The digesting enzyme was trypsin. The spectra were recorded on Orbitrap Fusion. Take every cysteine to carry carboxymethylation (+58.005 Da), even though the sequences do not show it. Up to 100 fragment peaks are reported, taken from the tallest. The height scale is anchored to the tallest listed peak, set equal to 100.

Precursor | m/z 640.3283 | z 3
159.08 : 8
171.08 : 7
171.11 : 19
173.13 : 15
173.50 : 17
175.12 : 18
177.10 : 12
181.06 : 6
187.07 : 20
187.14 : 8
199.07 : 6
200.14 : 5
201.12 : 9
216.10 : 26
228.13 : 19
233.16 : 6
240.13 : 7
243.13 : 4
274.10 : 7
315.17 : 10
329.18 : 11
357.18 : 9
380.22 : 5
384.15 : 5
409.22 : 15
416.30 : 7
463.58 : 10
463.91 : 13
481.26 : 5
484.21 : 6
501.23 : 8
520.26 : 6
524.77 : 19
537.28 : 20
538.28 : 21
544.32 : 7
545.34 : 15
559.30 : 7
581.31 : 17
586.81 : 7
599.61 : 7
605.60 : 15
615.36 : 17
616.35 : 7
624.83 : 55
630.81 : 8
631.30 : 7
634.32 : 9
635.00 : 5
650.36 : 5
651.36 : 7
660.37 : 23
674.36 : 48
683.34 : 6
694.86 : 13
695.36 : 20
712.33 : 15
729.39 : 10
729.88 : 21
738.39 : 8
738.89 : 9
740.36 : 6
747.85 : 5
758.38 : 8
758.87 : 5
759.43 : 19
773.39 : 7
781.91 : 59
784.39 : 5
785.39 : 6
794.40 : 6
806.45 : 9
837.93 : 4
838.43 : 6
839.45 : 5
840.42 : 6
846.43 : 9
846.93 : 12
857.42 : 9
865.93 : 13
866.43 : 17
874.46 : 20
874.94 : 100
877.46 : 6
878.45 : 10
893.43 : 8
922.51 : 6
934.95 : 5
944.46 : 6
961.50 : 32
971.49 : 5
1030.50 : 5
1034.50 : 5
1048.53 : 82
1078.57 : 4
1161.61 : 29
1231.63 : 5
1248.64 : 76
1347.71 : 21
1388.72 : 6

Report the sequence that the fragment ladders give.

Precursor neutral mass is 1917.963 Da (m/z 640.3283, charge state 3+).

y-ion ladder, read starting at the C-terminus, from H2O plus a proton (19.018):
y1 175.12: +156.10 = R
y3 416.30: +241.18 = a mass that would fit K + L/I
y4 545.34: +129.04 = E
y5 660.37: +115.03 = D
y6 759.43: +99.06 = V
y7 874.46: +115.03 = D
y8 961.50: +87.04 = S
y9 1048.53: +87.03 = S
y10 1161.61: +113.08 = L/I
y11 1248.64: +87.03 = S
y12 1347.71: +99.07 = V
Taking the last y ion from MH+ leaves 571.26 = a gap of unknown composition

b ladder, read from the N-terminal end, beginning with a proton (1.007):
b2 171.11: +170.10 = a mass that would fit A + V, or G + L/I
b3 228.13: +57.02 = G
b4 357.18: +129.05 = E

Across the two ladders, b 357.18 to the complement of y 1347.71: 215.09 = a mass that would fit N + T, or Q + S

From these steps alone: [170.10 Da]GE[215.09 Da]VSLSSDVDE[241.18 Da]R. L = Leu or Ile.

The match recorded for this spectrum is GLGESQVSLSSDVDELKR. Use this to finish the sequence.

GL weighs 170.106, for the gap of 170.10.
SQ weighs 215.091, for the gap of 215.09.
LK weighs 241.179, for the gap of 241.18.
The peptide's calculated mass is 1917.964 Da.

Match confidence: confident, 99%
Fragment ions:
159.08: internal GE-CO
171.11: b2
173.13: internal SL-CO
175.12: y1
187.07: internal GE
200.14: a3
201.12: internal SL
216.10: internal SQ
228.13: b3
243.13: internal EL
274.10: internal GES
315.17: internal SQV
329.18: a4
357.18: b4
380.22: y6^2+
416.30: y3
481.26: y8^2+
524.77: y9^2+
545.34: y4
581.31: y10^2+
624.83: y11^2+
634.32: precursor-H2O^3+
660.37: y5
674.36: y12^2+
729.39: y13-H2O^2+
729.88: y13-NH3^2+
738.39: y13^2+
738.89: y13^2+ iso1
740.36: b8-H2O
759.43: y6
773.39: y14-NH3^2+
781.91: y14^2+
846.43: y15^2+
846.93: y15^2+ iso1
865.93: y16-H2O^2+
866.43: y16-NH3^2+
874.46: y7
874.94: y16^2+
944.46: y8-NH3
961.50: y8
1048.53: y9
1161.61: y10
1248.64: y11
1347.71: y12